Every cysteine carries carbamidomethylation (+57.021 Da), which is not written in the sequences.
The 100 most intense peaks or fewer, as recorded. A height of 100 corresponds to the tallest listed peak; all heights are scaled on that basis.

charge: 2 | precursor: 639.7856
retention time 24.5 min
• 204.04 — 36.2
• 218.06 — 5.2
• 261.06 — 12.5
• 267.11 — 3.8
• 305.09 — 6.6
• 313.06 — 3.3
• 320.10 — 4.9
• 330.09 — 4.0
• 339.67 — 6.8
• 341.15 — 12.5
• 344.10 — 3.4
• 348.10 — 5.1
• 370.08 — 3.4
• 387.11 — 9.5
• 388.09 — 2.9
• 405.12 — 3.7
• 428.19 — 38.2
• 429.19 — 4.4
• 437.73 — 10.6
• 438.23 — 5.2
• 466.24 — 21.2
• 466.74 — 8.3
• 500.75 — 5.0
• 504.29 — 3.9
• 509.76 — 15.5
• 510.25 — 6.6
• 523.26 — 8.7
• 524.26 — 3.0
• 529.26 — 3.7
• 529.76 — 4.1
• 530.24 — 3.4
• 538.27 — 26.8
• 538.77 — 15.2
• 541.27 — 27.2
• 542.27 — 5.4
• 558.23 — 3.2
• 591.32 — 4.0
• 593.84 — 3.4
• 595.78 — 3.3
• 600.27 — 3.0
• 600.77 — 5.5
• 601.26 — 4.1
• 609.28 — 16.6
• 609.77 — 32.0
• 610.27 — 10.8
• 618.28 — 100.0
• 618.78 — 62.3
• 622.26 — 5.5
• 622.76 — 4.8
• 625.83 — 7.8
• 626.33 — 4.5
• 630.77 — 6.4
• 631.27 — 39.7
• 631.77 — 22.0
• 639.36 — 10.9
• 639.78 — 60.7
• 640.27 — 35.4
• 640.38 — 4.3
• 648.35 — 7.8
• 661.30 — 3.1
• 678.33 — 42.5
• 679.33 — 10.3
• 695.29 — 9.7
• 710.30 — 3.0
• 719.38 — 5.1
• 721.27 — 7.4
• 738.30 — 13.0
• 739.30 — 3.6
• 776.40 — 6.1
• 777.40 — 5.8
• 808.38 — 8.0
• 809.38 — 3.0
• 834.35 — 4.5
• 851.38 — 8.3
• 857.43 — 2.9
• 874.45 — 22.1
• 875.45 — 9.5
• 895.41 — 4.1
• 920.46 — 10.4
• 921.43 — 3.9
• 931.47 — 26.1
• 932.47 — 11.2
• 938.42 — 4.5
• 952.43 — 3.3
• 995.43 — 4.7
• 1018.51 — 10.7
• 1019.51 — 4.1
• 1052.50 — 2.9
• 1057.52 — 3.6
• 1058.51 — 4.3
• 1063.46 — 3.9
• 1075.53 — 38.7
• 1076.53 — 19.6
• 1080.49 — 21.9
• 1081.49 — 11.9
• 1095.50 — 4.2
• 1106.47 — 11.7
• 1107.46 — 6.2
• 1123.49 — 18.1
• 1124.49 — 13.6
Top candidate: [Carbamyl]-CGSGPVHISGQH
Certainty: confident
Also possible: nothing close
Mods: carbamylation on the N-terminus | Mass error: -0.4 ppm | Intensity explained: 60% | Backbone bonds with an ion: 10 of 11 | Protein match: Nucleophosmin (NPM1, P06748) | Protein positions: 104-115 | Protein's organism: Homo sapiens | Precursor neutral mass: 1277.557 Da
Matched peaks: 204.04 (b1); 261.06 (b2); 267.11 (y2-NH3); 320.10 (a3); 330.09 (b3-H2O); 339.67 (y6(2+)); 341.15 (y3); 348.10 (b3); 387.11 (b4-H2O); 405.12 (b4); 428.19 (y4); 429.19 (y4 M+1); 437.73 (y8(2+)); 438.23 (y8(2+) M+1); 466.24 (y9(2+)); 466.74 (y9(2+) M+1); 500.75 (y10-H2O(2+)); 509.76 (y10(2+)); 510.25 (y10(2+) M+1); 523.26 (y5-H2O); 529.26 (y11-H2O(2+)); 529.76 (y11-H2O(2+) M+1); 538.27 (y11(2+)); 538.77 (y11(2+) M+1); 541.27 (y5); 542.27 (y5 M+1); 591.32 (internal-PVHISG); 631.27 (precursor-NH3(2+)); 631.77 (precursor-NH3(2+) M+1); 639.78 (precursor(2+)); 661.30 (y6-NH3); 678.33 (y6); 679.33 (y6 M+1); 710.30 (a7); 738.30 (b7); 739.30 (b7 M+1); 851.38 (b8); 857.43 (y8-NH3); 874.45 (y8); 875.45 (y8 M+1); 931.47 (y9); 932.47 (y9 M+1); 995.43 (b10); 1018.51 (y10); 1019.51 (y10 M+1); 1057.52 (y11-H2O); 1058.51 (y11-NH3); 1075.53 (y11); 1076.53 (y11 M+1); 1095.50 (a11); 1106.47 (b11-NH3); 1107.46 (b11-NH3 M+1); 1123.49 (b11); 1124.49 (b11 M+1)

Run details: This sample is of Homo sapiens origin. Recorded for this sample: strain: BT-474; material: cultured breast cancer cells; extract: full proteome, hydrophilic strong anion exchange fractionation; fraction: 5. Ion dissociation was performed by HCD.